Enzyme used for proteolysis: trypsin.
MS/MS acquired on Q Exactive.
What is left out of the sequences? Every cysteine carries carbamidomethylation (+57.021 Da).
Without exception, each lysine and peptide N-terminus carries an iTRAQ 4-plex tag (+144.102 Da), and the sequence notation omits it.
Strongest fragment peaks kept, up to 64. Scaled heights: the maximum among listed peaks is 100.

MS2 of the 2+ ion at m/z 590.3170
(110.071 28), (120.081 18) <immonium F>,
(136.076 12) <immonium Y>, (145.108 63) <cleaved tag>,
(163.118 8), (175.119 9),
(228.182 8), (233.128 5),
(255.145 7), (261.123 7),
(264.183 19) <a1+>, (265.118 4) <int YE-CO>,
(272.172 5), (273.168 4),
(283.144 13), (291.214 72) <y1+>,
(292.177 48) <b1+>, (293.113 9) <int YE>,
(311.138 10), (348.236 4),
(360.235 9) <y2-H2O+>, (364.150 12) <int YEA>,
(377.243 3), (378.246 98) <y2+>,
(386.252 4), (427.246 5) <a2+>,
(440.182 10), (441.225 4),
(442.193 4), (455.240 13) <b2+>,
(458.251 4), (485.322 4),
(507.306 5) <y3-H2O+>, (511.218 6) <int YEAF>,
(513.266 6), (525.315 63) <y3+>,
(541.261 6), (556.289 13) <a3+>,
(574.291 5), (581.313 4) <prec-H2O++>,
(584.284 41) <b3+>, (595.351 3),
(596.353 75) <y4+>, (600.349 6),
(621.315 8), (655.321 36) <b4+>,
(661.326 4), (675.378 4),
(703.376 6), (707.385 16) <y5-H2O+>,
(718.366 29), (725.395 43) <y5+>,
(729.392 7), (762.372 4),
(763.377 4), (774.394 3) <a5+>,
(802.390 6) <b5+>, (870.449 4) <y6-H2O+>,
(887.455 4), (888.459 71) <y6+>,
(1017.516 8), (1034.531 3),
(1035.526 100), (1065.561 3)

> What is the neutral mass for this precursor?
The expression (m/z − 1.00728) × 2 evaluates to 1178.619 Da.

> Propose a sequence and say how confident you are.
FYEAFSK [high]